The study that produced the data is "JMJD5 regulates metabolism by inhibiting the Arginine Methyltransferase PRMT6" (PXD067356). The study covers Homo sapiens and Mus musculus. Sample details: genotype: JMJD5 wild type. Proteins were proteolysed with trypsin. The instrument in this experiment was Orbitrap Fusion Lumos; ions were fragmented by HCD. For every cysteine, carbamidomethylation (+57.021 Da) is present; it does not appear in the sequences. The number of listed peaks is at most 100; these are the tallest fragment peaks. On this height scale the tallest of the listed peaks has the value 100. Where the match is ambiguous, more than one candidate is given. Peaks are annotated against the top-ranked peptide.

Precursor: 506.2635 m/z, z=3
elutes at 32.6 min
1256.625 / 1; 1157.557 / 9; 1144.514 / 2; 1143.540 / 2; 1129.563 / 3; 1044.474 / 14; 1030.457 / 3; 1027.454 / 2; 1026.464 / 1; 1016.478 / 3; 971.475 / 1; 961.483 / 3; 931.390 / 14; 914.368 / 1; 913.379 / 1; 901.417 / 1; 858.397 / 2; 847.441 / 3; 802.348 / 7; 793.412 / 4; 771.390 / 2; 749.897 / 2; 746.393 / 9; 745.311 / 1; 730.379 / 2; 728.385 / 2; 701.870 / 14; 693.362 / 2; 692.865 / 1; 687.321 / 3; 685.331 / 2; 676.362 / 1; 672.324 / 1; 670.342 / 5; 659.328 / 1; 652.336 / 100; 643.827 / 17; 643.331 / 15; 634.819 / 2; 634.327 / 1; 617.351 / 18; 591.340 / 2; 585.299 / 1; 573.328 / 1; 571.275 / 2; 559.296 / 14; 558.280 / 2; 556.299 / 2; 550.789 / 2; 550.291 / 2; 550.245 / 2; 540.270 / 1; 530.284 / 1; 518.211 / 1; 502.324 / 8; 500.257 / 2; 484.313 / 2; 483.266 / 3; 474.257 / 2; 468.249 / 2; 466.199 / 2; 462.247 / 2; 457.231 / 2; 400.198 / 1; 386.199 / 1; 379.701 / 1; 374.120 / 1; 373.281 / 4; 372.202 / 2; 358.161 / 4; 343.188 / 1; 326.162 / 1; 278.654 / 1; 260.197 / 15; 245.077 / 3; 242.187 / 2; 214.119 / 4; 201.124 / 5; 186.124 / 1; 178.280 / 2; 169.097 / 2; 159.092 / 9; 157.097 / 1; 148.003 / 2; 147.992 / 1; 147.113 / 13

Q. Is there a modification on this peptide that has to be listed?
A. No modifications to list.

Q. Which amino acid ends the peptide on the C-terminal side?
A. Lysine [K].

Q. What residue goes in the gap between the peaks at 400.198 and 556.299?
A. A difference of 156.101 is observed; it matches arginine (R), residue mass 156.101.

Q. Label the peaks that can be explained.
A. y1 147.113, int. GV 157.097, Imm-W 159.092, a3 186.124, b3 214.119, y2-H2O 242.187, int. ED 245.077, y2 260.197, b5^2 278.654, int. WR 343.188, int. DEI 358.161, a4 372.202, y3 373.281, int. EDE 374.120, b7^2 386.199, b4 400.198, int. WRN 457.231, y11^3 468.249, y4-H2O 484.313, precursor-H2O^3 500.257, y4 502.324, y9-H2O^2 550.291, y9-NH3^2 550.789, b5 556.299, int. WRNT 558.280, y9^2 559.296, y5 617.351, y10-H2O^2 643.331, y10-NH3^2 643.827, y10^2 652.336, b6 670.342, y11-H2O^2 692.865, y11-NH3^2 693.362, y11^2 701.870, y6-H2O 728.385, y12^2 730.379, y6 746.393, b7 771.390, y7 847.441, y8 961.483

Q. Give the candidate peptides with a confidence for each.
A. GGVWRNTEDEILK
How sure: near certain